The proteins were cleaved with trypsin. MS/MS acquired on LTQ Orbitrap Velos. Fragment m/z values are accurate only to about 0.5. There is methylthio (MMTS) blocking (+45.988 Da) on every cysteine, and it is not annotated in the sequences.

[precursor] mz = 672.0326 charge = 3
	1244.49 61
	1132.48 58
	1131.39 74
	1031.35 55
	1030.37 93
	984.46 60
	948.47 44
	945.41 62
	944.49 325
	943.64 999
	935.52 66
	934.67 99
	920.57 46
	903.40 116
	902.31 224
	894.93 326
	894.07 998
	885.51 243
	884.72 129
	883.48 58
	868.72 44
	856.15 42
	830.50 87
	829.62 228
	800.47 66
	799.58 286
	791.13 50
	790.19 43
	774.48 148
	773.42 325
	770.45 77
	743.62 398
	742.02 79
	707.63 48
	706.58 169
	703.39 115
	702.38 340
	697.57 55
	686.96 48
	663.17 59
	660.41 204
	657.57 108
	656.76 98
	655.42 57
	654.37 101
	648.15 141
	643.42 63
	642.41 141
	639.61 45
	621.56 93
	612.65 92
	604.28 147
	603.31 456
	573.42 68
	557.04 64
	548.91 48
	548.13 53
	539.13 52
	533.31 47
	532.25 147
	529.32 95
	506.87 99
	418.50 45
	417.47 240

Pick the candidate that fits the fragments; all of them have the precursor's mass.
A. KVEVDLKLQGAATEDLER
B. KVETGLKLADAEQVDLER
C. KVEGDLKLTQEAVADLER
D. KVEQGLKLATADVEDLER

Final answer: C, KVEGDLKLTQEAVADLER.

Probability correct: 0.99
Ion assignments: {"y17++": 943.64, "y16++": 894.07, "y5": 603.31, "y13++": 743.62, "y6": 702.38, "y7": 773.42, "b15++": 799.58, "y15++": 829.62, "y8": 902.31, "b13++": 706.58, "y7 M+1": 774.48, "y5 M+1": 604.28, "y4": 532.25, "b6": 642.41, "y8 M+1": 903.40, "y6 M+1": 703.39, "y9-H2O++": 506.87, "y17-H2O++": 934.67, "b12++": 656.76, "b5": 529.32, "b11++": 621.56, "y9": 1030.37, "b14++": 742.02, "b7": 770.45, "b6 M+1": 643.42, "b9": 984.46, "b8": 883.48, "y9 M+1": 1031.35, "y12++": 686.96, "y4 M+1": 533.31, "b17++": 920.57, "b16++": 856.15}